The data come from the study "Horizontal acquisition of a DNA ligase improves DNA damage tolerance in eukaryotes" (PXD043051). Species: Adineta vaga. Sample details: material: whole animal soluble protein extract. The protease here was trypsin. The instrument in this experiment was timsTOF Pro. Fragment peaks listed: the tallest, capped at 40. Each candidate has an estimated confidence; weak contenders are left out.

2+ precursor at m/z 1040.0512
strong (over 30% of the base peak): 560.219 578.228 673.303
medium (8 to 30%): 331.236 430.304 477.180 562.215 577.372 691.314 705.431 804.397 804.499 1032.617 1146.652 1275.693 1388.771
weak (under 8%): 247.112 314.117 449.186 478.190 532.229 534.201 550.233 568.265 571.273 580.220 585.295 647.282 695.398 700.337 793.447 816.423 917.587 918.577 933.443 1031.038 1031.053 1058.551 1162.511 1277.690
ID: C(+39.99)GLYTLLENDIVQFVIAK, 0.70
Ion assignments:
- y3, 331.236
- y4, 430.304
- y5, 577.372
- y6, 705.431
- y7, 804.499
- y8, 917.587
- y9, 1032.617
- y10, 1146.652
- y11, 1275.693
- y12, 1388.771
- b3, 314.117
- b4, 477.180
- b5, 578.228
- b6, 691.314
- b7, 804.397
- b8, 933.443
- b10, 1162.511
- y14-NH3^2, 793.447
- b5-H2O, 560.219
- b6-H2O, 673.303
- a4, 449.186
- a5, 550.233
- precursor-H2O^2, 1031.038